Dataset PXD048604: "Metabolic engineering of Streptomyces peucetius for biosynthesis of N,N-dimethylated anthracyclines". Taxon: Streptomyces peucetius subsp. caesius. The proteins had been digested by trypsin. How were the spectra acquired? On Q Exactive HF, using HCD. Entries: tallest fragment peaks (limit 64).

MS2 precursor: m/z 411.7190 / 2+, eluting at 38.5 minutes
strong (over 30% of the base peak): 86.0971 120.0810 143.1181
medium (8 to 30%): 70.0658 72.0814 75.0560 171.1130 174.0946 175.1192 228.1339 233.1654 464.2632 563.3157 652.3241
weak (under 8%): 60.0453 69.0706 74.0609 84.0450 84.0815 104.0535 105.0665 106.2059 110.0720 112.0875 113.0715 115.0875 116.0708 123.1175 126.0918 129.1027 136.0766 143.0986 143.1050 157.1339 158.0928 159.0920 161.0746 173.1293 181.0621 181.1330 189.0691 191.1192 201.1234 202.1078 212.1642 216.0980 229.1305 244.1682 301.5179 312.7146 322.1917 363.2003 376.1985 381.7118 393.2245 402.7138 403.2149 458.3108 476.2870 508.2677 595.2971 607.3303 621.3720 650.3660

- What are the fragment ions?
  143.1181 a2; 86.0971 imm L/I; 120.0810 imm F; 175.1192 y1; 652.3241 y6; 171.1130 b2; 464.2632 y4; 228.1339 b3; 393.2245 y3; 158.0928 y1-NH3; 189.0691 internal GM; 112.0875 imm R-NH3; 376.1985 y3-NH3; 402.7138 parent-H2O(2+); 161.0746 internal GM-CO; 229.1305 y2-NH3; 104.0535 imm M; 595.2971 y5

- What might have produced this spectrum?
  GIGMAFAR
Confidence: firm
Lower-ranked matches: none close

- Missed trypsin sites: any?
  No missed sites.

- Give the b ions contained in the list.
  b2 and b3.

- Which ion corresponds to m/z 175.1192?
  The m/z 175.1192 peak is y1, meaning the last residue (R), charge 1+.